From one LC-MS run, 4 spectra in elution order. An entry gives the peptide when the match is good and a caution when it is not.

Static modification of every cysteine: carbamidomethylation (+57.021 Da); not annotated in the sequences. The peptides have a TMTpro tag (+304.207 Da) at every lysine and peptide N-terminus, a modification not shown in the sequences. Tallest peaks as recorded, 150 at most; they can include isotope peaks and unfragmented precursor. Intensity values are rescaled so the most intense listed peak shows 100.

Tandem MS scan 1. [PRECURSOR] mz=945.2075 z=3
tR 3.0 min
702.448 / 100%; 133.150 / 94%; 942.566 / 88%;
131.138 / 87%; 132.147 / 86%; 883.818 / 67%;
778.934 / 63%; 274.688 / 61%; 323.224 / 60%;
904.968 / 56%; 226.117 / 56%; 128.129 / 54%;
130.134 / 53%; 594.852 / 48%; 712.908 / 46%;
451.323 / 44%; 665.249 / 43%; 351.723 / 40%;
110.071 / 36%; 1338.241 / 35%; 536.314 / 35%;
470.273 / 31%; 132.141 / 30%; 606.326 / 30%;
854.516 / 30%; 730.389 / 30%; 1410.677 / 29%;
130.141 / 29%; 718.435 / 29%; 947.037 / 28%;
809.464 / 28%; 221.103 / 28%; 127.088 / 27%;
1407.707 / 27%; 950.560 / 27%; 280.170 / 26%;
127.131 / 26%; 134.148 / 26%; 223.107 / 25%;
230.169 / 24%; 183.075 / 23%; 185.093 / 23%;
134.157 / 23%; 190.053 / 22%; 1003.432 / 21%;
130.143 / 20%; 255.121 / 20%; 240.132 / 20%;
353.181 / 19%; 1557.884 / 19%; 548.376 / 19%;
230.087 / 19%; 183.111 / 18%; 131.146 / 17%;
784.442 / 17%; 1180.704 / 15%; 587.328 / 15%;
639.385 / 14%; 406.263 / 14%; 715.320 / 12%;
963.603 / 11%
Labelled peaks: none
Top candidate: no peptide assigned
Precursor neutral mass: 2832.601 Da

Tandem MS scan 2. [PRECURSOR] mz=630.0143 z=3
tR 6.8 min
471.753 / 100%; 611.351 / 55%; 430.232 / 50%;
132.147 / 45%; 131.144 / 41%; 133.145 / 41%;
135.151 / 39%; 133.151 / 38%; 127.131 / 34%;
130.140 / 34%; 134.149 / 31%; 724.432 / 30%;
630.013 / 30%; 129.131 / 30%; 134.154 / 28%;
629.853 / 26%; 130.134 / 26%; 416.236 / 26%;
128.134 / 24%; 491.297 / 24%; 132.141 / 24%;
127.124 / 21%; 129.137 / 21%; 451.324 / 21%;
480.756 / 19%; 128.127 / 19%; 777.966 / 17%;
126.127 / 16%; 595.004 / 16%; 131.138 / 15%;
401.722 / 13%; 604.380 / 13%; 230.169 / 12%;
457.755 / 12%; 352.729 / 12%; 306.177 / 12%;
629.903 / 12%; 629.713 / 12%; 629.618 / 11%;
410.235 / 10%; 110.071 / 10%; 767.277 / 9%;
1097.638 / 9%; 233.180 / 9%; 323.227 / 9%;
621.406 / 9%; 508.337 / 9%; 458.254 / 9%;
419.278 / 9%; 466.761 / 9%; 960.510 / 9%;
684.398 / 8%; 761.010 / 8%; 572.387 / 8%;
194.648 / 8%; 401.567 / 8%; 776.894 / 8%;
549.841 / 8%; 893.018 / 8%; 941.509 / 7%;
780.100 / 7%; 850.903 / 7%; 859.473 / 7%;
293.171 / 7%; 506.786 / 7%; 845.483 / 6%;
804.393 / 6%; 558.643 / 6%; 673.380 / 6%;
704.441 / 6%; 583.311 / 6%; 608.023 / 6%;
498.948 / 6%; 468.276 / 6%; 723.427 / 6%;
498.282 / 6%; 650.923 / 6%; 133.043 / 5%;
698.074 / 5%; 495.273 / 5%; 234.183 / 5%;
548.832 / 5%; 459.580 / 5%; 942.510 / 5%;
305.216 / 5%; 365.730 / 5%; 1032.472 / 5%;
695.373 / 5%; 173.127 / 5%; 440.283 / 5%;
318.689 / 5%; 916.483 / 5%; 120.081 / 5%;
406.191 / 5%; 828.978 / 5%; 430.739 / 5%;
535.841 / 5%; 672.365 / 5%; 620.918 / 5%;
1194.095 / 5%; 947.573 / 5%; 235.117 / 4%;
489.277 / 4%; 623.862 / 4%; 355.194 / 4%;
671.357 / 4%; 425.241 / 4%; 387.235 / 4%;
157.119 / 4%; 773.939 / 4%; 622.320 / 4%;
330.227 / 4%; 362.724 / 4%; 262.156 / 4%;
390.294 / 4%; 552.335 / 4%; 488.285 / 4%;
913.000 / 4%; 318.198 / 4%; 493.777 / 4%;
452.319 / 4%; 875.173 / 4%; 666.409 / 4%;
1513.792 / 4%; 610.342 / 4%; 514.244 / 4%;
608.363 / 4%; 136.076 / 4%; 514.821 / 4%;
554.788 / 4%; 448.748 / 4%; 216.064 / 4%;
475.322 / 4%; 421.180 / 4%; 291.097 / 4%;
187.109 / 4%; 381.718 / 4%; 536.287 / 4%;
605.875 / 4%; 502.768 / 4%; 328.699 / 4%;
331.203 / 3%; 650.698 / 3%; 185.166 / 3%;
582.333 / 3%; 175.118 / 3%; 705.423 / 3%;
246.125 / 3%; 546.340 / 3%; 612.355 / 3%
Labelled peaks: none
Top candidate: unidentified
Precursor neutral mass: 1887.021 Da

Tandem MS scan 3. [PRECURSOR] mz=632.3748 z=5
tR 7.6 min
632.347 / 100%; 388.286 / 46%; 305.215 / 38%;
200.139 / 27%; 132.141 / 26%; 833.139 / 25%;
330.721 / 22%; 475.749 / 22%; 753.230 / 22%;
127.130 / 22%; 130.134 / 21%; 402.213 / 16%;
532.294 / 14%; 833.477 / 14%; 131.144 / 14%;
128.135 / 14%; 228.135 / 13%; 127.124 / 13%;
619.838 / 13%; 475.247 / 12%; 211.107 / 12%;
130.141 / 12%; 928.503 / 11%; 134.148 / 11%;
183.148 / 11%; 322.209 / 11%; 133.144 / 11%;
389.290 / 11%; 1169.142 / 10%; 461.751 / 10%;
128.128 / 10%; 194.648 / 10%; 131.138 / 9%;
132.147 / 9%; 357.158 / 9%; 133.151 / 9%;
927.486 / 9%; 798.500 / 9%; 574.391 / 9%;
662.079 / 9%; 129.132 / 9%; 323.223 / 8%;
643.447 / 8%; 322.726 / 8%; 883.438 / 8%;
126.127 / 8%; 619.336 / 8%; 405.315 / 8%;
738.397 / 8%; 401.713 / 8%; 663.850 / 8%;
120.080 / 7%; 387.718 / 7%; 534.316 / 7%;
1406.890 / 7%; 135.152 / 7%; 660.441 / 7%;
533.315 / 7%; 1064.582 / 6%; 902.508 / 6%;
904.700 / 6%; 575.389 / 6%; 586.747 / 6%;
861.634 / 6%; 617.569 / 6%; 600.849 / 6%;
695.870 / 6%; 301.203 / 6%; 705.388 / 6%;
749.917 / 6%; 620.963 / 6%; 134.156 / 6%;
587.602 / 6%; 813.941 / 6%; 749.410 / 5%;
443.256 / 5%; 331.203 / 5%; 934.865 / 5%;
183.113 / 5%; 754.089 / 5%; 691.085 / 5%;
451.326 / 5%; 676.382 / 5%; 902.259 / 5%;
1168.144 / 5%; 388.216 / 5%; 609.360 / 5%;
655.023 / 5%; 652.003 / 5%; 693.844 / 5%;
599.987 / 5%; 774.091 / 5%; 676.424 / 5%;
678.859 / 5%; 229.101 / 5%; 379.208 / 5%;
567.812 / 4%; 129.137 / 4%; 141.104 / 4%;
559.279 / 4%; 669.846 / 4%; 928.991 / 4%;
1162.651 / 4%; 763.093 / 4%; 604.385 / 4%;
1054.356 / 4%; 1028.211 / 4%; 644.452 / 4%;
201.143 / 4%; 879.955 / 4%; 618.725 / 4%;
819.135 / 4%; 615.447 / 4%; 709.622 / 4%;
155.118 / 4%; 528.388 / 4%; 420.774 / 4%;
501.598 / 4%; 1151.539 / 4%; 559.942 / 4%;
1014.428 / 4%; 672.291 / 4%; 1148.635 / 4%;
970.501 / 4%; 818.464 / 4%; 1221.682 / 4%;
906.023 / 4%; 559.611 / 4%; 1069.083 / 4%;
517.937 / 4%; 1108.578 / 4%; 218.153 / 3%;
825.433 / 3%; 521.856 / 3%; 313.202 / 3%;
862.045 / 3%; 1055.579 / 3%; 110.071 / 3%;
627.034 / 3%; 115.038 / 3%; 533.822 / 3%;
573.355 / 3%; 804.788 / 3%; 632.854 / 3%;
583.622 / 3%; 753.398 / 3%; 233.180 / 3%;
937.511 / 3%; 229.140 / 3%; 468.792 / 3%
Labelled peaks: none
Top candidate: no reliable match
Precursor neutral mass: 3156.838 Da

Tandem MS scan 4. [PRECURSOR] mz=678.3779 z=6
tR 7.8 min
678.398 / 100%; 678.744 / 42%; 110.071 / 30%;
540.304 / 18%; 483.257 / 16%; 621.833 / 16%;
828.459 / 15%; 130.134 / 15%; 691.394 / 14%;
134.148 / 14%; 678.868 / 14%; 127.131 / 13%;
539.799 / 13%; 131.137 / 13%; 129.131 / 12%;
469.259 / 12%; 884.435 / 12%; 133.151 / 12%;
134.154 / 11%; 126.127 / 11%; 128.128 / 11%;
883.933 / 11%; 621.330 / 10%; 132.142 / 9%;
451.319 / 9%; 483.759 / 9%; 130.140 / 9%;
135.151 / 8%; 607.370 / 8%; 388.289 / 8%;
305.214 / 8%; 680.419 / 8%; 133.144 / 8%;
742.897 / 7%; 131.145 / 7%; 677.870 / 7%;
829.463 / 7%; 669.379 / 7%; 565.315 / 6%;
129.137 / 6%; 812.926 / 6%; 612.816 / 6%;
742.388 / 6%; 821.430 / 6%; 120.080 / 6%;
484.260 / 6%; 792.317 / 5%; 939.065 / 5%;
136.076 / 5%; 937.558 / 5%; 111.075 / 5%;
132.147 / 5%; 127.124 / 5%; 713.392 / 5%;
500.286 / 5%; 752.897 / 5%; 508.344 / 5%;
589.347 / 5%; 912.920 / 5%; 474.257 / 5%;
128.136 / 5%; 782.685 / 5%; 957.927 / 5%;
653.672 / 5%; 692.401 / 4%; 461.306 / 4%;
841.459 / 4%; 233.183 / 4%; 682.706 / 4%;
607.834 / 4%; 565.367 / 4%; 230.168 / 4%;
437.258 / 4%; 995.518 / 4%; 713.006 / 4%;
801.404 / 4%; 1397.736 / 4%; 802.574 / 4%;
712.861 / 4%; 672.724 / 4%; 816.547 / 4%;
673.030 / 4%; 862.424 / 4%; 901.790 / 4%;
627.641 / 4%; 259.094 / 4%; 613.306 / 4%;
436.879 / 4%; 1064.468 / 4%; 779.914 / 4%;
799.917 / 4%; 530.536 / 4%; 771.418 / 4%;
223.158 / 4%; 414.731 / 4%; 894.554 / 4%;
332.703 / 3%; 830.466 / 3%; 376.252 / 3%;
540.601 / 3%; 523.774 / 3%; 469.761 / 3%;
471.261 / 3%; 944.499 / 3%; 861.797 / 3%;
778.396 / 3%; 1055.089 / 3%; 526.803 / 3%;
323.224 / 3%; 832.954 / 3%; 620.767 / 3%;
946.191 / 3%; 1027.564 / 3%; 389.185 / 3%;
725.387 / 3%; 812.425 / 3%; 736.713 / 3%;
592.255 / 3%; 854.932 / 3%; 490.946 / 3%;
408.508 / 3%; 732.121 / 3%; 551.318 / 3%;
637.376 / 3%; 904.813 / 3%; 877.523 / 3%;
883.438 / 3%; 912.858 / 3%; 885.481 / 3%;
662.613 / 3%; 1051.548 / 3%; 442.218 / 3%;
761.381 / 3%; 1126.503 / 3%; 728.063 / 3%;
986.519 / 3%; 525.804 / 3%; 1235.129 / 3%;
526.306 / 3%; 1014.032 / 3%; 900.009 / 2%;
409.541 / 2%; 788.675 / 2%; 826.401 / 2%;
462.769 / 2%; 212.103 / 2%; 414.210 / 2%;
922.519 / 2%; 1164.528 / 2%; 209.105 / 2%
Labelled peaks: none
Top candidate: unassigned
Precursor neutral mass: 4064.224 Da

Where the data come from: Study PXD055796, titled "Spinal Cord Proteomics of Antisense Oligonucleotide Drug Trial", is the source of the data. organism=Homo sapiens. Sample details: run type: fraction series; material: spinal cord tissue; extract: high-pH reversed-phase peptide fraction; fraction: 24. Digested with trypsin. Precursors were fragmented using HCD; instrument: Orbitrap Astral.